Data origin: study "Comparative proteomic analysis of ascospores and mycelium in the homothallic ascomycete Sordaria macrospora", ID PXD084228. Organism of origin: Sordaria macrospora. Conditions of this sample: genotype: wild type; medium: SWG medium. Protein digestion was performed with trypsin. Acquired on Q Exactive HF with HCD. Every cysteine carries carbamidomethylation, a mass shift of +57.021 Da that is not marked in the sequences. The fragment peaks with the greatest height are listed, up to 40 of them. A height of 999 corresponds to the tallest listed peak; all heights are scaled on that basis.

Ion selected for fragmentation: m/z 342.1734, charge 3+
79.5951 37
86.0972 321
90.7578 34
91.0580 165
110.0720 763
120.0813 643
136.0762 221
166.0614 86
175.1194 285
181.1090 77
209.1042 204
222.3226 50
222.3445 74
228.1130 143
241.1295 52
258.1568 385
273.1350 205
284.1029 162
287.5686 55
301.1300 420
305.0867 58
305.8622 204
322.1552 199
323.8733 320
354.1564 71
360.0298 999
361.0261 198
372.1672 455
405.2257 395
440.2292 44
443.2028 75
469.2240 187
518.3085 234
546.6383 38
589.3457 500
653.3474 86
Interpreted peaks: y1 +R (175.12) | y2 +M(+15.99) (322.16) | y3 +F (469.22) | y5 +AL (653.35) | b3 +AYH (372.17) | b4 +A (443.20) | y2-CH4SO (258.16) | y3-CH4SO (405.23) | y4-CH4SO (518.31) | y5-CH4SO (589.35) | b3-H2O (354.16) | imm. L/I (86.10) | imm. H (110.07) | imm. F (120.08) | imm. Y (136.08)
Ranked matches:
#1 AYHALFM(+15.99)R (confidence 0.99)
PTMs: oxidation on M7
Formula: C47H69N13O11S
Precursor mass error: +2.3 ppm
Share of listed intensity explained: 57%
Bonds covered: 5 of 7
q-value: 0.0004
Organism: Sordaria macrospora
Measured neutral mass: 1023.498 Da